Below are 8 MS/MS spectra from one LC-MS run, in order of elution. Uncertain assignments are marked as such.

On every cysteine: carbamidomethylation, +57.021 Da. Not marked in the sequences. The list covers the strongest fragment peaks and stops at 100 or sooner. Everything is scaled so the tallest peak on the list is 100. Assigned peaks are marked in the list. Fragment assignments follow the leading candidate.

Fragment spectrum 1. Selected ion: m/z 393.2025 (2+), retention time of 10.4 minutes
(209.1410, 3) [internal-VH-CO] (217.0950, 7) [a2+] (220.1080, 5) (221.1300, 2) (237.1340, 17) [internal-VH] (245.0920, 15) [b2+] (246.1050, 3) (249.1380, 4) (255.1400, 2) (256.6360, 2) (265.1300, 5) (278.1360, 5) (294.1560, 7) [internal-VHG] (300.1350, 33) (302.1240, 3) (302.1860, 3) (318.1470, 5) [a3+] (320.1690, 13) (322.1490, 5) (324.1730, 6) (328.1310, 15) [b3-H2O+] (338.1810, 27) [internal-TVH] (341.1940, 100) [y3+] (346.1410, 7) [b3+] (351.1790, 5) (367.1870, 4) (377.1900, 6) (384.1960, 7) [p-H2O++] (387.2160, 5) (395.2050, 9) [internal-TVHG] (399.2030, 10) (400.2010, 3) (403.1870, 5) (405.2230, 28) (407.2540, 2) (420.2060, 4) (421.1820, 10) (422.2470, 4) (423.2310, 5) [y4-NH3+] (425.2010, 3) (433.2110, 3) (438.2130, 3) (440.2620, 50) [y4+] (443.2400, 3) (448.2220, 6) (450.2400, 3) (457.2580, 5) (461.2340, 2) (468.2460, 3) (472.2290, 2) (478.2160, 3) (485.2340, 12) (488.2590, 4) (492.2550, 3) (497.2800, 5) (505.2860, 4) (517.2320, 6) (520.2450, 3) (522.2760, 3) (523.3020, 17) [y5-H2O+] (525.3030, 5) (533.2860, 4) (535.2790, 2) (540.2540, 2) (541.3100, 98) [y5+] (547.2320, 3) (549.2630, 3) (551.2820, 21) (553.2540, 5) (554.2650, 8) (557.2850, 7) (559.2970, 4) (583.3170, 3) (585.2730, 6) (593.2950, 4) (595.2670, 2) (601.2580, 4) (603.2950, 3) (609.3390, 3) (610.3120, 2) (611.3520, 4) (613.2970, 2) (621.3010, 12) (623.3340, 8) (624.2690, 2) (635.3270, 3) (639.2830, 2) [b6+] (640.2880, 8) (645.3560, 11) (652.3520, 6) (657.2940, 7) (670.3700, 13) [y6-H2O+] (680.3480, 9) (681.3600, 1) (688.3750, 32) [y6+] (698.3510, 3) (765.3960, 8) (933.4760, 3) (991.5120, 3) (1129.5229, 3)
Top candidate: N[-17.0265]FTVHGK (probable)

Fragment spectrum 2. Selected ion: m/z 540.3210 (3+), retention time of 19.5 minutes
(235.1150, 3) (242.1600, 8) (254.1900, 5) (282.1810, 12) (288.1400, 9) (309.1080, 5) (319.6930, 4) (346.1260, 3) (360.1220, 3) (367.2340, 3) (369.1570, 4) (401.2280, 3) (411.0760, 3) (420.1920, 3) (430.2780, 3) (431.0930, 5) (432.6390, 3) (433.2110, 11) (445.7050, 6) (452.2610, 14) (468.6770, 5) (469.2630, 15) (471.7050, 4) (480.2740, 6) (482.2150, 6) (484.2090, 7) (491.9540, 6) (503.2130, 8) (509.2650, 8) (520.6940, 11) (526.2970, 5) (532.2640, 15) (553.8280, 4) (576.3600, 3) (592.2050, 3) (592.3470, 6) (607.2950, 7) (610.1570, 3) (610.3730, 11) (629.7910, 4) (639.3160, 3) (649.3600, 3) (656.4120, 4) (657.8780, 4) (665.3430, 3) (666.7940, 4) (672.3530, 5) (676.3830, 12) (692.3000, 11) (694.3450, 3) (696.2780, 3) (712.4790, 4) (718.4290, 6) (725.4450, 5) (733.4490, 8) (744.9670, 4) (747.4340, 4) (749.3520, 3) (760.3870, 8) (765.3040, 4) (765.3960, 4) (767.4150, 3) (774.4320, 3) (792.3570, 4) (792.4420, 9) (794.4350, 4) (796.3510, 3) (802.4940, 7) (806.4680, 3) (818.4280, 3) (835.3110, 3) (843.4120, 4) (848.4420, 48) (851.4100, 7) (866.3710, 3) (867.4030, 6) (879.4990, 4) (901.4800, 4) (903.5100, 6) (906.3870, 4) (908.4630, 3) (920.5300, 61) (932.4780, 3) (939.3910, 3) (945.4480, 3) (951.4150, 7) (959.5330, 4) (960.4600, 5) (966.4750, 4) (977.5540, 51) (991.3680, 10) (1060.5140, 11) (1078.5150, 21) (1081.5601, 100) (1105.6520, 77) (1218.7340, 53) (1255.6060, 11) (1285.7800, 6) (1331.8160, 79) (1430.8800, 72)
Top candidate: none found

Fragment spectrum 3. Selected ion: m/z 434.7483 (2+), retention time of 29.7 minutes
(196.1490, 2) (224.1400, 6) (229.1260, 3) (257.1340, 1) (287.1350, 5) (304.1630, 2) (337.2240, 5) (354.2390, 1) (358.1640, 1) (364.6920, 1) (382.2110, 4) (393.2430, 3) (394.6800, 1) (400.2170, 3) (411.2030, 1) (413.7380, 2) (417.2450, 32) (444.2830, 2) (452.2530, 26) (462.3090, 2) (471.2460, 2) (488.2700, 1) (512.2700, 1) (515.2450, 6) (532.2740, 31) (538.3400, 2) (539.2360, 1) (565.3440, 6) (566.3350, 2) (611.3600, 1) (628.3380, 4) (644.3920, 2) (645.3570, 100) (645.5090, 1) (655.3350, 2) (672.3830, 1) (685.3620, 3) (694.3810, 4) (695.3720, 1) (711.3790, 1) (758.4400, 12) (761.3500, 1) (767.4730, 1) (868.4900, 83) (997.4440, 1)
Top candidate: no peptide assigned

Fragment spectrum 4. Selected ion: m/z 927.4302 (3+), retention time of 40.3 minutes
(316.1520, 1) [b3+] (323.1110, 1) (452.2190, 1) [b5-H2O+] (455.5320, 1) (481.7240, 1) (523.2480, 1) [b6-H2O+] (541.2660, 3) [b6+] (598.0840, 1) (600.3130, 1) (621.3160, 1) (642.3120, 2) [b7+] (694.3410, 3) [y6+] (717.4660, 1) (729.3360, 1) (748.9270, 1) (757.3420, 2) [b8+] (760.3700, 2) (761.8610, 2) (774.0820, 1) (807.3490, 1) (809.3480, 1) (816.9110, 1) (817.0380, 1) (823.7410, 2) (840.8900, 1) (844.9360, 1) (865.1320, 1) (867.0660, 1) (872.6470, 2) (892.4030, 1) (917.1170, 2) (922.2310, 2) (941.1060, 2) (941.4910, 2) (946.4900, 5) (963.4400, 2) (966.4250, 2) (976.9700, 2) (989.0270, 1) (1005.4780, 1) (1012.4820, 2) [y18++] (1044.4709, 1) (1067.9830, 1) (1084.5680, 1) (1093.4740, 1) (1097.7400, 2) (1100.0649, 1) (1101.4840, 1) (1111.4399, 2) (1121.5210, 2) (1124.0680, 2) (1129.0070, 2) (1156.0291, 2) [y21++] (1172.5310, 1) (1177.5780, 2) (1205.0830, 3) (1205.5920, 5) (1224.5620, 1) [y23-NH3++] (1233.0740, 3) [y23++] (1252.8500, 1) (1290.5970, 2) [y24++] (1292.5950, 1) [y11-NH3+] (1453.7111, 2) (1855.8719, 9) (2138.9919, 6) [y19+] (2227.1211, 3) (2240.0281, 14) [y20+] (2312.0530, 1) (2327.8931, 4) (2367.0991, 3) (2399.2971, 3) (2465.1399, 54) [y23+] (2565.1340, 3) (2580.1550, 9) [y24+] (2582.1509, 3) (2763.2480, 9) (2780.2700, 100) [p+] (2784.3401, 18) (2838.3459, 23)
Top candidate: VTDPGATDVNLDGFS[-18.0106]SVYEHPEYSAK (unlikely) / VTDPGATDVNLD[-18.0106]GFSSVYEHPEYSAK (unlikely) / VTDPGATDVNLDGFSS[-18.0106]VYEHPEYSAK (unlikely)
The site of the modification is ambiguous.

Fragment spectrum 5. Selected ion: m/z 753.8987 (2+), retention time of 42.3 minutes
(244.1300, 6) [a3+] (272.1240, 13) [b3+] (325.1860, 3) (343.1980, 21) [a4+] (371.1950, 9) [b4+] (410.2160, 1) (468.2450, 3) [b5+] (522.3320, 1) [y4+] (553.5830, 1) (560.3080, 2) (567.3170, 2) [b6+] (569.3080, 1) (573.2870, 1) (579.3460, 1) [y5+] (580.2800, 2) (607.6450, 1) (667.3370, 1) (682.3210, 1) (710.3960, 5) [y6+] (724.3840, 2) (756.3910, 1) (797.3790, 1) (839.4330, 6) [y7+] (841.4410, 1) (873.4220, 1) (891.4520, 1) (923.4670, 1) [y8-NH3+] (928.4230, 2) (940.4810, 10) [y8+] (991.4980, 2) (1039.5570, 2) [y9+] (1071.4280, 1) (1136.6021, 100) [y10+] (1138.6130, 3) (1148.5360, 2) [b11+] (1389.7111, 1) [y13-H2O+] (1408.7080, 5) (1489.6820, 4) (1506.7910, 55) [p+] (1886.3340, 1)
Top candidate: VN[+0.9840]GVPVTEMGYLVK (probable)

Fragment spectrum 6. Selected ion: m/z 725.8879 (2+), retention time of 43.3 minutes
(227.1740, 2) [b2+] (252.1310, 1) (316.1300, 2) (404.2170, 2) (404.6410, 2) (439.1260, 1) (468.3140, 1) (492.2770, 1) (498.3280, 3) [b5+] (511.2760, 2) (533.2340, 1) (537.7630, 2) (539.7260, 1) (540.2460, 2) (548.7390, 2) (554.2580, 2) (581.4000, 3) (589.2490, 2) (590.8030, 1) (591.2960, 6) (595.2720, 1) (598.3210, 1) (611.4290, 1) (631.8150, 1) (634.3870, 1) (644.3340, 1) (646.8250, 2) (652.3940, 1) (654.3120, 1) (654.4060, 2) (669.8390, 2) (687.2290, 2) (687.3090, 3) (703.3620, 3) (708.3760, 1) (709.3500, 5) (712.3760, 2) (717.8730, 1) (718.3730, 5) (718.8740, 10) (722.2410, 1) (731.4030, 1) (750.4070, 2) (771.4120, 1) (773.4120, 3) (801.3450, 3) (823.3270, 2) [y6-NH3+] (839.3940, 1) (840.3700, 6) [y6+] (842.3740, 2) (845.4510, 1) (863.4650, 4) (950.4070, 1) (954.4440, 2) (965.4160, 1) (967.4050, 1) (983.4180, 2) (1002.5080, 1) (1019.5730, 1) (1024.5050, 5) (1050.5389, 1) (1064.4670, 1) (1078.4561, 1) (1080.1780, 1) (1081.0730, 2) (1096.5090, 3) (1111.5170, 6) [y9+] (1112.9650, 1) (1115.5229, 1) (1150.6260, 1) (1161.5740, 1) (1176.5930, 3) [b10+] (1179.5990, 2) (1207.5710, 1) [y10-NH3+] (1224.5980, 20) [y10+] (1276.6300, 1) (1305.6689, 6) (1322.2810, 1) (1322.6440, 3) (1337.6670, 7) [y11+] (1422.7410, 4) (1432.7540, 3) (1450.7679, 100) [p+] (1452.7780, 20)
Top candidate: LLLSAINNWEQK plus a sodium ion in place of a proton (+21.982 Da), site not determined (probable)

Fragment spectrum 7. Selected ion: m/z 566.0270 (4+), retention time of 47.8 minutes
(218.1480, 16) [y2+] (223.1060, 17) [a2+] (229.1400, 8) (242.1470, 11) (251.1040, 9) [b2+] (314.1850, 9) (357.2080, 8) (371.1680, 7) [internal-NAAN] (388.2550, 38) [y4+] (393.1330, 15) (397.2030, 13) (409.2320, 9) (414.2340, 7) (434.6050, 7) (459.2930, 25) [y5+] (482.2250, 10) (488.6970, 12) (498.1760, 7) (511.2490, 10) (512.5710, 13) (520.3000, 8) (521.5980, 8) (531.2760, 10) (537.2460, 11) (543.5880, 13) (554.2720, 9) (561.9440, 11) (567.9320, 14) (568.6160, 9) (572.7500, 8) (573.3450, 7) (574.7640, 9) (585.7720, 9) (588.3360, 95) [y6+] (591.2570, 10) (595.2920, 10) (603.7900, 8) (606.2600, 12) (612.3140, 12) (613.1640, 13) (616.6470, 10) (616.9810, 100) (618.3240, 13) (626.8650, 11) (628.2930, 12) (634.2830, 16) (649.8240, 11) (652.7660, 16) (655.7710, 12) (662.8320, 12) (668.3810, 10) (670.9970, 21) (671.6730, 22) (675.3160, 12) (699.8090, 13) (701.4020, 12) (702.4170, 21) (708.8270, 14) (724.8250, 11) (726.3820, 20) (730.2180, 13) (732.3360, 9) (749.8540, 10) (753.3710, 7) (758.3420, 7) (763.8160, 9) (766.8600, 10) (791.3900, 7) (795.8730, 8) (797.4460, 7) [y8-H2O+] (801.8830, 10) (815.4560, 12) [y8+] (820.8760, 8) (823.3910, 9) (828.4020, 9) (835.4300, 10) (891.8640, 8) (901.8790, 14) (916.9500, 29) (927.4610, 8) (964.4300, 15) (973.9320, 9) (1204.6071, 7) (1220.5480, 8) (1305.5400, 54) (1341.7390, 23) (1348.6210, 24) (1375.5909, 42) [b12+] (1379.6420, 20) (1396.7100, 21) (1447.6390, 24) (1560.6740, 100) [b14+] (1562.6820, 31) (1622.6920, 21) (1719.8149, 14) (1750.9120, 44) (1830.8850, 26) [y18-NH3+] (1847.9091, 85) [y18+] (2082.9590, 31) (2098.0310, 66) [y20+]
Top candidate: YSYPGIEQTLNAANLEAAVAK + a calcium ion in place of two protons (+37.947 Da) (site open) (probable)

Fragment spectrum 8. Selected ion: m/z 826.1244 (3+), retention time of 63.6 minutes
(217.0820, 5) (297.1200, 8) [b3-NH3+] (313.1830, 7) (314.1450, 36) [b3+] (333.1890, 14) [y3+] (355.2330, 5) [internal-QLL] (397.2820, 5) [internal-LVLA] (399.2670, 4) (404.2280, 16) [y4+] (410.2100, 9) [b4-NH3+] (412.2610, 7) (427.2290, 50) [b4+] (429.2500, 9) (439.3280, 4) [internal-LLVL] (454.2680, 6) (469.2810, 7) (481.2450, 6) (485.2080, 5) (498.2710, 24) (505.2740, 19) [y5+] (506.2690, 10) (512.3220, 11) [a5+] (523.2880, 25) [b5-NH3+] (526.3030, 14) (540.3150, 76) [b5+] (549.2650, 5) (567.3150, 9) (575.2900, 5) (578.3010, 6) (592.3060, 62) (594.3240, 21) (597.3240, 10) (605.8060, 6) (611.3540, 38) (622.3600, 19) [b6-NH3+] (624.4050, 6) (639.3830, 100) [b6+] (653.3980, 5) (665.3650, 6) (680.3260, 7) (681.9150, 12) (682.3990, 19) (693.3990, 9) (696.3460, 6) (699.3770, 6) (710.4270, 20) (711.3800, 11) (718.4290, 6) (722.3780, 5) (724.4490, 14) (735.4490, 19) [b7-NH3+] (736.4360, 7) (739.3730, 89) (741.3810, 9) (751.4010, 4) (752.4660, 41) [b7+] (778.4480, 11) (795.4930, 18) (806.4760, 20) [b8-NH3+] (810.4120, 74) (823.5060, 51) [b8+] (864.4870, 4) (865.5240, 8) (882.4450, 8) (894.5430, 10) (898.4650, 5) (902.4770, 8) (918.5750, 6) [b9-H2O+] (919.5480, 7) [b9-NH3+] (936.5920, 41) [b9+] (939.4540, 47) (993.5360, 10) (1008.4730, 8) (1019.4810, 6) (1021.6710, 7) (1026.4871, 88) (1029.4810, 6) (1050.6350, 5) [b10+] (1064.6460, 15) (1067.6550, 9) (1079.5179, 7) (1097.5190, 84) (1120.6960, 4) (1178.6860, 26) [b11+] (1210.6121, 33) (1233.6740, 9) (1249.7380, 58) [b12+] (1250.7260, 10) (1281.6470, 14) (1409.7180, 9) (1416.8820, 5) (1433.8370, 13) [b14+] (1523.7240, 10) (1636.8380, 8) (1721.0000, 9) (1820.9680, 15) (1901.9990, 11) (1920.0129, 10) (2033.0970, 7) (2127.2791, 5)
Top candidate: NAQLLVLAINQALASEAFTTAGTR as its M+3 isotope (confident)

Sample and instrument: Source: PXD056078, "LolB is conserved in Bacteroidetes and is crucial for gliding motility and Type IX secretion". This one is from Flavobacterium johnsoniae. Membranes pelleted by ultracentrifugation, inner membrane solubilized with N-lauroylsarcosine; FASP trypsin digestion; nanoElute2 60 min gradient, C18 25 cm column; timsTOF Pro PASEF; PEAKS label-free quantification. Peptides were generated by digestion with trypsin. Spectrometer: timsTOF Pro.